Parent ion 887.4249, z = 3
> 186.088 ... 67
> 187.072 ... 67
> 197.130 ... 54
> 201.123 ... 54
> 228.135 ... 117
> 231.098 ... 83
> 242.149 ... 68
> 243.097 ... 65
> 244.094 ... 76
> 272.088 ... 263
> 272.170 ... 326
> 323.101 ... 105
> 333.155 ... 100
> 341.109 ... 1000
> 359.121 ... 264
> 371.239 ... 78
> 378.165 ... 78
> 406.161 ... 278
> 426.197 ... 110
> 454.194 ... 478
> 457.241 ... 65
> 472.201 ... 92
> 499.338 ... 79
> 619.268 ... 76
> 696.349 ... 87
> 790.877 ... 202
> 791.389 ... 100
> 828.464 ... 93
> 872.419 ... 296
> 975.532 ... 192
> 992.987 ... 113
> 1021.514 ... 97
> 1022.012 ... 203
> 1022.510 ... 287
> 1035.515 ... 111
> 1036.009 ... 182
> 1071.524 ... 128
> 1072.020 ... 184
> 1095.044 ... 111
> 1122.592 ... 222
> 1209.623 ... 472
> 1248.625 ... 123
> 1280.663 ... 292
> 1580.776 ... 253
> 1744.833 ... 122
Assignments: y2 = 272.170 | y3 = 371.239 | y4 = 499.338 | y7 = 828.464 | y8 = 975.532 | y9 = 1122.592 | y10 = 1209.623 | y11 = 1280.663 | y14 = 1580.776 | y14++ = 790.877 | y15++ = 872.419 | y17++ = 992.987 | y18++ = 1021.514 | y19++ = 1095.044 | b3 = 272.088 | b4 = 359.121 | b5 = 472.201 | b6 = 619.268 | y12-NH3++ = 696.349 | b4-H2O = 341.109 | b5-H2O = 454.194 | a3 = 244.094 | int. GQ = 186.088 | int. GE = 187.072 | int. VP = 197.130 | int. SI = 201.123 | int. QL = 242.149 | int. FGQ = 333.155 | y18++ M+1 = 1022.012 | y18++ M+2 = 1022.510
ID: (+27.99)-GGESIFGQLYGDQASFFEAEKVPR, probability 90%
Chemical formula: C120H174N30O39
Mass error: -1.0 ppm
Bonds covered: 15 of 23
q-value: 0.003
Taxon: Homo sapiens
Neutral mass: 2659.253 Da
Order not fixed by the main ion series: G1-E3, Q8-L9, G11-Q13, E18-E20, P23-R24

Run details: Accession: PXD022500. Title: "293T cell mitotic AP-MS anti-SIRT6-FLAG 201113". Species: Homo sapiens. Sample conditions: strain: HEK293T; material: cells; treatment: paclitaxel (mitotic arrest); time: mitosis; medium: DMEM with 10% fetal bovine serum; extract: anti-FLAG immunoprecipitation, in-gel digest. Protein cleavage by trypsin. MS instrument: Q Exactive HF | fragmentation: HCD.